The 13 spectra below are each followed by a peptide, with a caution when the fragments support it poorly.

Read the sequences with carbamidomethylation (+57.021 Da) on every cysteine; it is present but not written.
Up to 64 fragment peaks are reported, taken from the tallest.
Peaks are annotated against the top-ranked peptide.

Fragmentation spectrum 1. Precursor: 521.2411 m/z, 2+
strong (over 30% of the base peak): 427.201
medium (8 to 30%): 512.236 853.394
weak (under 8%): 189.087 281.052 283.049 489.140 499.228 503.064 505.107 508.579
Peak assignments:
ion	m/z
y7	853.394
y7^2	427.201
b2	189.087
precursor-18^2	512.236
First choice: STPMMEAFK
Confidence: toss-up, 60%
Other candidates: something else [toss-up, 40%]
Measured neutral mass: 1040.468 Da

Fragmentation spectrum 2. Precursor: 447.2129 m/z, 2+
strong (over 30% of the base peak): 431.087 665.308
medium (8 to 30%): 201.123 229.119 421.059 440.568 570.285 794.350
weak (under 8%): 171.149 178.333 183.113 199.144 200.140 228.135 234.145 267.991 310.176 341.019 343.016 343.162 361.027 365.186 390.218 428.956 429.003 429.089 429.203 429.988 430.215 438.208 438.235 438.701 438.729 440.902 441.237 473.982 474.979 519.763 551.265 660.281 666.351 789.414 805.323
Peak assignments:
ion	m/z
y2	234.145
y3	365.186
y4	551.265
y5	665.308
y6	794.350
b2	229.119
b3	343.162
b5	660.281
a2	201.123
precursor-18^2	438.208
precursor-17^2	438.701
First choice: VENWMSK
Confidence: near certain, 99%
Share of listed intensity explained: 32% | Measured neutral mass: 892.411 Da | Residues the ladder does not order: S6-K7

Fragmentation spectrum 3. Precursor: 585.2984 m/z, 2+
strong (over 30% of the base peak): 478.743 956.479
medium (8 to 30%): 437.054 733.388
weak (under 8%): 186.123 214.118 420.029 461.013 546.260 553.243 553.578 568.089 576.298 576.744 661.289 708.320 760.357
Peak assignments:
ion	m/z
y4	546.260
y5	661.289
y6	760.357
y8	956.479
y8^2	478.743
b2	214.118
a2	186.123
precursor-18^2	576.298
First choice: NVPVVDDQQR
Confidence: very likely, 90%
Share of listed intensity explained: 80% | Measured neutral mass: 1168.582 Da | Residues the ladder does not order: N1-V2, P3-V4, D7-R10

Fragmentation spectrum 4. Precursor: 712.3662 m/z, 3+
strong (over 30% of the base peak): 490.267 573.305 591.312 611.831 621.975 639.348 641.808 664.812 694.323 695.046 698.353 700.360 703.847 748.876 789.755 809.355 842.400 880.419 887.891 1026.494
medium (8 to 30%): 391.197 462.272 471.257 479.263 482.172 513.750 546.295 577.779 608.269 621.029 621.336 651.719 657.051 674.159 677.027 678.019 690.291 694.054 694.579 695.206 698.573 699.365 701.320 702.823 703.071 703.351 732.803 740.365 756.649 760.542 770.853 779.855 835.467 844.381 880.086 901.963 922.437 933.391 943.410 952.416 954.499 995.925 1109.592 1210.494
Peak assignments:
ion	m/z
y9	1026.494
y9^2	513.750
y10^2	577.779
y11^2	641.808
y12^2	698.353
y13^2	748.876
b6	639.348
b10	1109.592
y13-17^2	740.365
y16-18^2	901.963
b6-18	621.336
b8-18	835.467
internal TIQQ	471.257
First choice: VNTPQVTIQQPTTM[+15.9949]YGVNK
Confidence: very likely, 90%
Share of listed intensity explained: 25% | Measured neutral mass: 2134.077 Da | Residues the ladder does not order: V1-V6, P11-K19

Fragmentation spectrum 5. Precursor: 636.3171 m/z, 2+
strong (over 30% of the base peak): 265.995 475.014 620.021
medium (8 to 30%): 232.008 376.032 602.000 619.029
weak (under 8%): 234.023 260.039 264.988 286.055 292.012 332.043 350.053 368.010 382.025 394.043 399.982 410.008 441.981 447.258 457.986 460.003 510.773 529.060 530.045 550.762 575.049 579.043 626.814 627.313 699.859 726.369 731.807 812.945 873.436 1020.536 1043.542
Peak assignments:
ion	m/z
y6	726.369
y7	873.436
y9	1043.542
precursor-18^2	627.313
First choice: NNGLFTTVYDK
Confidence: very likely, 90%
Share of listed intensity explained: 4% | Measured neutral mass: 1270.620 Da | Residues the ladder does not order: G3-L4, T6-K11

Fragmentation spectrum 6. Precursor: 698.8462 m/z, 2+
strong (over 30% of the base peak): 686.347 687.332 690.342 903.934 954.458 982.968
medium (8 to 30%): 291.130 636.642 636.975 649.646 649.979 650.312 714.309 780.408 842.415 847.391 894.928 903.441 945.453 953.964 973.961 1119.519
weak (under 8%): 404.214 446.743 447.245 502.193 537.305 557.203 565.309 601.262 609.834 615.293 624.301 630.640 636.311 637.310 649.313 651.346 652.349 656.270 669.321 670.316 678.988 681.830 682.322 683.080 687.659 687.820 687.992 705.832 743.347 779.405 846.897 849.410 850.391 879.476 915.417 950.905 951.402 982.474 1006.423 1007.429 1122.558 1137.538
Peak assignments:
ion	m/z
y4	537.305
y5	651.346
y6	779.405
b4-17	502.193
b5-17	601.262
b8-17	1006.423
b9-17	1119.519
precursor-17^2	690.342
First choice: QFDQVQNYINK
Confidence: very likely, 90%
Share of listed intensity explained: 18% | Measured neutral mass: 1395.678 Da | Residues the ladder does not order: Q1-V5, Y8-K11

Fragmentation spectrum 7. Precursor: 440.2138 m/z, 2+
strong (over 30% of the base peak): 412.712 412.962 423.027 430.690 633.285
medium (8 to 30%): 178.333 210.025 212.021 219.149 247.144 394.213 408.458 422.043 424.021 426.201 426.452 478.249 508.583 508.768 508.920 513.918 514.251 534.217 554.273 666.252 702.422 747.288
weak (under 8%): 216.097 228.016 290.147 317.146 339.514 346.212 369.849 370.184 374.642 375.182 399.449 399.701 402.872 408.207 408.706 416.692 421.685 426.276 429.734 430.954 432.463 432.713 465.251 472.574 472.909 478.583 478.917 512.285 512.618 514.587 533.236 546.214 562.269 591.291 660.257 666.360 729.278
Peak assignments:
ion	m/z
y2	290.147
y4	534.217
y5	633.285
y5^2	317.146
b2	247.144
b3	346.212
a2	219.149
First choice: VFVEDDR
Confidence: very likely, 85%
Other candidates: something else [long shot, 15%]
Share of listed intensity explained: 14% | Measured neutral mass: 878.413 Da | Residues the ladder does not order: V1-F2, E4-D5, D6-R7

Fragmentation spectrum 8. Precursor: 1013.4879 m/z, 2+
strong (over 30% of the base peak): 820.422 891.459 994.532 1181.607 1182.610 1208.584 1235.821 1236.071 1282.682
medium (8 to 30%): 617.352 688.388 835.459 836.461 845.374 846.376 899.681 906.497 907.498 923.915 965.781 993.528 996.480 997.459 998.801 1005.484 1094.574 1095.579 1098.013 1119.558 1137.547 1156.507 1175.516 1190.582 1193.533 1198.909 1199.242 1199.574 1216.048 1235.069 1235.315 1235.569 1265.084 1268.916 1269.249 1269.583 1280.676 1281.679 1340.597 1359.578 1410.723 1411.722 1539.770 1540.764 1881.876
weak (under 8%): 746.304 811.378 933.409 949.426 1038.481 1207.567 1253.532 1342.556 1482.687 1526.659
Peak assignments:
ion	m/z
y5	617.352
y6	688.388
y7	835.459
y8	906.497
y9	993.528
y10	1094.574
y11	1181.607
y12	1280.676
b7	746.304
b8	845.374
First choice: LMDGAEEVSTSAFADELIK
Confidence: very likely, 90%
Share of listed intensity explained: 15% | Measured neutral mass: 2024.961 Da | Residues the ladder does not order: L1-E7, D15-K19

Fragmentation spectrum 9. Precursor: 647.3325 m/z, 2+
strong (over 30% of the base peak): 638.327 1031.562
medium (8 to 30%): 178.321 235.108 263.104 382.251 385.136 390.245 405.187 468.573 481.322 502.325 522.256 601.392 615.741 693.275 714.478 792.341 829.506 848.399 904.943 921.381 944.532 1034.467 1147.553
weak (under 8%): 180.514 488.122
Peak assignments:
ion	m/z
y4	502.325
y5	601.392
y6	714.478
y7	829.506
y8	944.532
y9	1031.562
b2	263.104
b6	693.275
b7	792.341
b8	921.381
b9	1034.467
b10	1147.553
a2	235.108
precursor-18^2	638.327
First choice: DFSDDIVELLK
Confidence: near certain, 99%
Share of listed intensity explained: 72% | Measured neutral mass: 1292.650 Da | Residues the ladder does not order: D1-F2

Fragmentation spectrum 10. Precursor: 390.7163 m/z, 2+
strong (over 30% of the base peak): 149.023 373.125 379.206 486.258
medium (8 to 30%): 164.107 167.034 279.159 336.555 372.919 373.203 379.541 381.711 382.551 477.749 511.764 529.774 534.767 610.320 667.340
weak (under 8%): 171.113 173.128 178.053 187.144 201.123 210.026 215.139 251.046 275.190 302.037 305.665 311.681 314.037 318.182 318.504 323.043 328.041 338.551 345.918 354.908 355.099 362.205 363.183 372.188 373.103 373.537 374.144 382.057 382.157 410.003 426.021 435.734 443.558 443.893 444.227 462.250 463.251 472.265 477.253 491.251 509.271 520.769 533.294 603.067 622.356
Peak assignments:
ion	m/z
y3	362.205
y4	463.251
y5	610.320
y5^2	305.665
y6	667.340
b2	171.113
b3	318.182
precursor-18^2	381.711
First choice: LGFTTNK
Confidence: very likely, 90%
Share of listed intensity explained: 10% | Measured neutral mass: 779.418 Da | Residues the ladder does not order: T5-K7

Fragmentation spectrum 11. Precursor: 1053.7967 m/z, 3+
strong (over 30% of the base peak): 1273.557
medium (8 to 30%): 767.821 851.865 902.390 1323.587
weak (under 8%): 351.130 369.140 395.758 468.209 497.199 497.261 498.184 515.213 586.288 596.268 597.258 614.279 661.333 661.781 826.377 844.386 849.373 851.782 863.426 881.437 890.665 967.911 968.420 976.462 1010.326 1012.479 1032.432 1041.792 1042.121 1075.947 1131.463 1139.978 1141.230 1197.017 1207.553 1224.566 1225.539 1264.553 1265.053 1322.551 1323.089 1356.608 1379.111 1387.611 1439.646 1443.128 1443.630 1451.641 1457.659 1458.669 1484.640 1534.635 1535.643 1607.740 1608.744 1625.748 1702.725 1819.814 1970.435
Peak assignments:
ion	m/z
y4	497.261
y8	976.462
y11	1322.551
y11^2	661.781
y13	1534.635
y13^2	767.821
y15	1702.725
y15^2	851.865
y16^2	902.390
y17^2	967.911
y18^2	1032.432
y19^2	1075.947
y20^2	1139.978
y23^2	1273.557
y24^2	1323.089
y25^2	1387.611
y26^2	1451.641
b4	515.213
b5	614.279
b8	881.437
b12	1356.608
b13	1457.659
b15	1625.748
y20-17^2	1131.463
y23-18^2	1264.553
y23-17^2	1265.053
y25-17^2	1379.111
y26-17^2	1443.128
b3-17	369.140
b4-18	497.199
b4-17	498.184
b5-18	596.268
b8-18	863.426
b11-18	1207.553
b13-18	1439.646
b15-18	1607.740
b17-18	1819.814
y17^2+i	968.420
y24^2+i	1323.587
y26-17^2+i	1443.630
b13+i	1458.669
y13+i	1535.643
b15-18+i	1608.744
First choice: QEQEVPGLQSEMTPAPDCGETSYQGHQR
Confidence: near certain, 99%
Share of listed intensity explained: 86% | Measured neutral mass: 3158.368 Da | Residues the ladder does not order: Q1-E2, P6-L8, P14-A15, P16-D17, C18-E20, T21-Q24, G25-R28

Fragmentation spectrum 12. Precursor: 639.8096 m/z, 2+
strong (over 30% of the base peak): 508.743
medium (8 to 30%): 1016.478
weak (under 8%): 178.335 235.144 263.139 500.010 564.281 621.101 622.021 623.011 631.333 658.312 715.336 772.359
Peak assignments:
ion	m/z
y8	658.312
y9	715.336
y10	772.359
y12	1016.478
y12^2	508.743
b2	263.139
b5	564.281
a2	235.144
First choice: YVPFGGPAGGDGGK
Confidence: very likely, 90%
Share of listed intensity explained: 93% | Measured neutral mass: 1277.605 Da | Residues the ladder does not order: Y1-V2, P3-F4, P7-K14

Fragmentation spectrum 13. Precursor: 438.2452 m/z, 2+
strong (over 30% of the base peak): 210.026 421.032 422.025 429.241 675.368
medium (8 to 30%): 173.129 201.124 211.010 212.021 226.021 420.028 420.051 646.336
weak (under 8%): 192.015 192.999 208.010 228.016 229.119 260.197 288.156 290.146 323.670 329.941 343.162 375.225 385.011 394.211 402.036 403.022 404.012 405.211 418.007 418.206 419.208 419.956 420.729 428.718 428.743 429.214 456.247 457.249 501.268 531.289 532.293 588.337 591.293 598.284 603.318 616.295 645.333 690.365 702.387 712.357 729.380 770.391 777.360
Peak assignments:
ion	m/z
y2	260.197
y3	375.225
y5	588.337
y6	675.368
b2	201.124
b3	288.156
b5	501.268
b6	616.295
b7	729.380
b6-18	598.284
b7-17	712.357
a2	173.129
precursor-18^2	429.241
First choice: SLSNVDIK
Confidence: near certain, 98%
Share of listed intensity explained: 34% | Measured neutral mass: 874.476 Da | Residues the ladder does not order: S1-L2, N4-V5

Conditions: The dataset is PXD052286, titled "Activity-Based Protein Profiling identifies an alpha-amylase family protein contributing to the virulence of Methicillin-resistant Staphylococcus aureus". In terms of species, the sample is from Staphylococcus aureus. Experimental condition: strain: USA300 JE2; material: cells; medium: tryptic soy agar with 100 mM MgCl2; time: 24 h growth; extract: streptavidin enrichment of probe-labelled proteins. Proteins were cut into peptides with trypsin. Data were collected with CID fragmentation on LTQ Orbitrap.